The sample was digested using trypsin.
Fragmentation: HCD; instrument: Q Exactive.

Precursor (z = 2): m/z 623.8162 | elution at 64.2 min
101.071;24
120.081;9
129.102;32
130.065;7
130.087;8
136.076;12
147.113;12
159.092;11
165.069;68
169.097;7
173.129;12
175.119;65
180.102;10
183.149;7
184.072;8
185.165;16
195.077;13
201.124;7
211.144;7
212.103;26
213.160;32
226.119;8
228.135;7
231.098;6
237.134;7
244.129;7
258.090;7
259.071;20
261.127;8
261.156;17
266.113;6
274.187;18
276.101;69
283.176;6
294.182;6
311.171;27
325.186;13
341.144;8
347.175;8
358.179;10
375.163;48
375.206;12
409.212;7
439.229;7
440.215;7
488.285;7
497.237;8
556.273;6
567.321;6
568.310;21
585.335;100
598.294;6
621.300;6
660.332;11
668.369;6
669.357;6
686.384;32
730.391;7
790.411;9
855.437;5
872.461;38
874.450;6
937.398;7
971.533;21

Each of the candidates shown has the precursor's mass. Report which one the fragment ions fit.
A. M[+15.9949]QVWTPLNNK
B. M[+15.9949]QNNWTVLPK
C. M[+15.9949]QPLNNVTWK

Option A, M[+15.9949]QVWTPLNNK. Matched b and y ions: 8 for A, 3 for B and 3 for C.

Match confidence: 99%
Matched peaks: 101.07 imm(Q), 129.10 y1-H2O, 130.09 y1-NH3, 147.11 y1, 159.09 imm(W), 183.15 internal PL-CO, 211.14 internal PL, 212.10 b2-CH4SO, 228.14 internal QV, 244.13 y2-NH3, 258.09 b2-H2O, 259.07 b2-NH3, 261.16 y2, 276.10 b2, 311.17 b3-CH4SO, 325.19 internal PLN, 347.18 a3, 439.23 internal PLNN, 488.29 y4, 568.31 y5-NH3, 585.34 y5, 668.37 y6-H2O, 669.36 y6-NH3, 686.38 y6, 855.44 y7-NH3, 872.46 y7, 971.53 y8